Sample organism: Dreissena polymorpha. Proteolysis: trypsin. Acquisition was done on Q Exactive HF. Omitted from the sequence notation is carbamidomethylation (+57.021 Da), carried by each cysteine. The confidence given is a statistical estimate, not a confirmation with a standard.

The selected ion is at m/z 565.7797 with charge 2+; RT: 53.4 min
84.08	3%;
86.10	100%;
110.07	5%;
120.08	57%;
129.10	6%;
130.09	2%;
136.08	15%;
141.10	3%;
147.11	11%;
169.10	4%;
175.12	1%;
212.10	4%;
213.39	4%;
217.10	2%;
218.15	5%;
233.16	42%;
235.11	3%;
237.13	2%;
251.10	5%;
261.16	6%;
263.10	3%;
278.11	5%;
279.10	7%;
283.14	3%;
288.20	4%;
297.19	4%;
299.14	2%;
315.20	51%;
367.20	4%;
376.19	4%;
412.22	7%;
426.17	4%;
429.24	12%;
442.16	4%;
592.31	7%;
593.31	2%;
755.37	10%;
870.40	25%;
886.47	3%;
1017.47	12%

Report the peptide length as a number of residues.
9 amino acid residues.

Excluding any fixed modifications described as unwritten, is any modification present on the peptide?
No, none.

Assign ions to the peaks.
147.11 is y1 | 218.15 is y2 | 315.20 is y3 | 429.24 is y4 | 592.31 is y5 | 755.37 is y6 | 870.40 is y7 | 1017.47 is y8 | 261.16 is b2 | 376.19 is b3 | 129.10 is y1-H2O | 130.09 is y1-NH3 | 297.19 is y3-H2O | 412.22 is y4-NH3 | 233.16 is a2 | 141.10 is PA-CO internal | 169.10 is PA internal | 212.10 is NP internal | 235.11 is FD-CO internal | 251.10 is DY-CO internal | 263.10 is FD internal | 278.11 is YN internal | 279.10 is DY internal | 283.14 is NPA internal | 426.17 is FDY internal | 442.16 is DYY internal | 84.08 is imm(K-NH3) | 86.10 is imm(L/I) | 120.08 is imm(F) | 136.08 is imm(Y)

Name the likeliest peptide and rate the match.
IFDYYNPAK (prob. 99%)

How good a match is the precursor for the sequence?
With a calculated m/z of 565.7795, the error comes to +0.4 ppm.